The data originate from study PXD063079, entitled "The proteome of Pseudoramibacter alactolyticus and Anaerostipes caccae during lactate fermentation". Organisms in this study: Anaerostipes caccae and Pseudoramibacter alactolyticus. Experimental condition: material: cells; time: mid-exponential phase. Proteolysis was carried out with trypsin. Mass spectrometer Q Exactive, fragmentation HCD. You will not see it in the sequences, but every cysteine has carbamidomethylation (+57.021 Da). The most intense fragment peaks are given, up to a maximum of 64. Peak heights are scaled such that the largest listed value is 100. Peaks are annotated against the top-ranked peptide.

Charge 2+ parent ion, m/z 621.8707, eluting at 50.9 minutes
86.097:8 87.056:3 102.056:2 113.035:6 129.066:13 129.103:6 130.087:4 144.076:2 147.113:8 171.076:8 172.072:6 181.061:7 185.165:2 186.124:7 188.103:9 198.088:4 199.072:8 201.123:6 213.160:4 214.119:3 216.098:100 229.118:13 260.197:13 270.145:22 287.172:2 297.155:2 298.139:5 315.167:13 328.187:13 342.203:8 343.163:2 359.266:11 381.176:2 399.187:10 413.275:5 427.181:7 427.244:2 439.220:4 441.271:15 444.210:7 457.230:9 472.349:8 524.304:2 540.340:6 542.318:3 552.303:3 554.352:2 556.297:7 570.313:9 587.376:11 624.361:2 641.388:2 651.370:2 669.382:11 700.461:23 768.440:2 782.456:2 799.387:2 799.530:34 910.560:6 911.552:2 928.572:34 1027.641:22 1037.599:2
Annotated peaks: y1 at 147.113 | y2 at 260.197 | y3 at 359.266 | y4 at 472.349 | y5 at 587.376 | y6 at 700.461 | y7 at 799.530 | y8 at 928.572 | y9 at 1027.641 | b2 at 216.098 | b3 at 315.167 | b4 at 444.210 | y1-H2O at 129.103 | y1-NH3 at 130.087 | y8-H2O at 910.560 | y8-NH3 at 911.552 | b2-H2O at 198.088 | b2-NH3 at 199.072 | b3-H2O at 297.155 | b3-NH3 at 298.139 | b4-NH3 at 427.181 | a2 at 188.103 | a3 at 287.172 | int VL-CO at 185.165 | int NV-CO at 186.124 | int VE-CO at 201.123 | int VL at 213.160 | int NV at 214.119 | int VE at 229.118 | int VEV at 328.187 | int EVL at 342.203 | int NVE at 343.163 | int VEVL at 441.271 | int EVLD at 457.230 | immonium L/I at 86.097 | immonium N at 87.056 | immonium E at 102.056
Ranked matches:
1) TNVEVLDIVLK (confident)
Modified residues: none
Chemical formula: C56H99N13O18
Explained intensity: 76%
Taxon: Anaerostipes caccae